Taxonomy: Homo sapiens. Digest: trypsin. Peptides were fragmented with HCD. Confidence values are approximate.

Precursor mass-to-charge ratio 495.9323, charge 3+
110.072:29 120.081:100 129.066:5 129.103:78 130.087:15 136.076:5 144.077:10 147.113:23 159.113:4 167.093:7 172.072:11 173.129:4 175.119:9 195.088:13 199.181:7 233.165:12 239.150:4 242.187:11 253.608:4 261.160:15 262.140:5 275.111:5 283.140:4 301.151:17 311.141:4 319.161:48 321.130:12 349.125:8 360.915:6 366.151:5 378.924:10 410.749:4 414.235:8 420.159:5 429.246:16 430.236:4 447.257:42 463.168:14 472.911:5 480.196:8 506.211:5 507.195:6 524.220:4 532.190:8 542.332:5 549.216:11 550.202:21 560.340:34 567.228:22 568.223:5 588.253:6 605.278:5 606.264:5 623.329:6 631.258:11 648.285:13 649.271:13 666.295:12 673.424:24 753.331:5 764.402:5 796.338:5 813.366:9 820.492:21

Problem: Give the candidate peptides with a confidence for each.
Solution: (carb)-QGHNSVFLIKGDK (prob. 99%)

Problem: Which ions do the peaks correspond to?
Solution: 147.113 = y1; 262.140 = y2; 319.161 = y3; 447.257 = y4; 560.340 = y5; 673.424 = y6; 820.492 = y7; 410.749 = y7^2; 172.072 = b1; 366.151 = b3; 480.196 = b4; 567.228 = b5; 666.295 = b6; 813.366 = b7; 129.103 = y1-18; 130.087 = y1-17; 301.151 = y3-18; 429.246 = y4-18; 542.332 = y5-18; 349.125 = b3-17; 463.168 = b4-17; 549.216 = b5-18; 550.202 = b5-17; 275.111 = b5-18^2; 648.285 = b6-18; 649.271 = b6-17; 796.338 = b7-17; 144.077 = a1; 167.093 = int GH-28; 195.088 = int GH; 233.165 = int FL-28; 242.187 = int IK; 261.160 = int FL; 414.235 = int IKGD; 110.072 = imm(H); 120.081 = imm(F)

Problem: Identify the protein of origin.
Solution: Hemopexin (HPX, P02790), residues 103 to 115.

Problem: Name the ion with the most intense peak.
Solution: The peak at m/z 120.081 is assigned to imm(F), which represents the immonium ion of phenylalanine.

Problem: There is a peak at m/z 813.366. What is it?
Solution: m/z 813.366 corresponds to b7, i.e. the first 7 residues (QGHNSVF), charge 1+.

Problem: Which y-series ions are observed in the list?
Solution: y1, y2, y3, y4, y5, y6 and y7.